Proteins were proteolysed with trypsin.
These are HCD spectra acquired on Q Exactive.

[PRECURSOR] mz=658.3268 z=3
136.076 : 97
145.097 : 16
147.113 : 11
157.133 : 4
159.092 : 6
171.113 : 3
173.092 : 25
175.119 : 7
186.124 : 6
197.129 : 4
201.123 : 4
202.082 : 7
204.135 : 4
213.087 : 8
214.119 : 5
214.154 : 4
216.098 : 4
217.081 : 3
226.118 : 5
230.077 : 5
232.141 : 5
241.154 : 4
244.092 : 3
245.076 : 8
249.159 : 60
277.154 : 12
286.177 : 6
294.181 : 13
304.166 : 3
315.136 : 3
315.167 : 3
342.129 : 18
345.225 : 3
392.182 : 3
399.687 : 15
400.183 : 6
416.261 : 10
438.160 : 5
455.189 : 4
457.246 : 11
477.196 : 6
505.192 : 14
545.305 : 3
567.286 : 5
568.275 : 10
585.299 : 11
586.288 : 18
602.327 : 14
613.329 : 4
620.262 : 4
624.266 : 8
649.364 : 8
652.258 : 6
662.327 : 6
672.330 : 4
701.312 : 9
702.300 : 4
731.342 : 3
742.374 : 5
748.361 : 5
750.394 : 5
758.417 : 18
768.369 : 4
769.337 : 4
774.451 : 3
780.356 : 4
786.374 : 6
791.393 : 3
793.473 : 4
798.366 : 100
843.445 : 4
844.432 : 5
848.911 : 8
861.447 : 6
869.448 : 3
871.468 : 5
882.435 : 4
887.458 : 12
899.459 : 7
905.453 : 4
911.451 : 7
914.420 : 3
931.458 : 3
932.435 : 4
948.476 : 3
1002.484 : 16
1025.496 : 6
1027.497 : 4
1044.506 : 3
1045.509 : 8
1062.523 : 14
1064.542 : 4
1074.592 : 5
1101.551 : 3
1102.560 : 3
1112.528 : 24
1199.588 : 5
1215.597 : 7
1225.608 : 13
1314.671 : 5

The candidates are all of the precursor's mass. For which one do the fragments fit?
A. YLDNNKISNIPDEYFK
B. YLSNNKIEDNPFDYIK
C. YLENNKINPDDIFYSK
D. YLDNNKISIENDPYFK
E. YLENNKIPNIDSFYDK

A: YLDNNKISNIPDEYFK. How many b and y ions does each candidate match? 21 for A, 5 for B, 4 for C, 15 for D and 5 for E.

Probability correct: 99%
Fragment ions: 147.113 = y1; 294.181 = y2; 457.246 = y3; 586.288 = y4; 701.312 = y5; 798.366 = y6; 399.687 = y6^2+; 911.451 = y7; 1025.496 = y8; 1112.528 = y9; 1225.608 = y10; 791.393 = y13^2+; 848.911 = y14^2+; 905.453 = y15^2+; 277.154 = b2; 392.182 = b3; 620.262 = b5; 748.361 = b6; 861.447 = b7; 948.476 = b8; 1062.523 = b9; 568.275 = y4-18; 780.356 = y6-18; 731.342 = b6-17; 931.458 = b8-17; 1044.506 = b9-18; 249.159 = a2; 201.123 = int. IS; 202.082 = int. SN; 213.087 = int. PD; 217.081 = int. DE-28; 230.077 = int. DN; 245.076 = int. DE; 315.167 = int. ISN; 342.129 = int. PDE; 505.192 = int. PDEY; 652.258 = int. PDEYF; 136.076 = Y immonium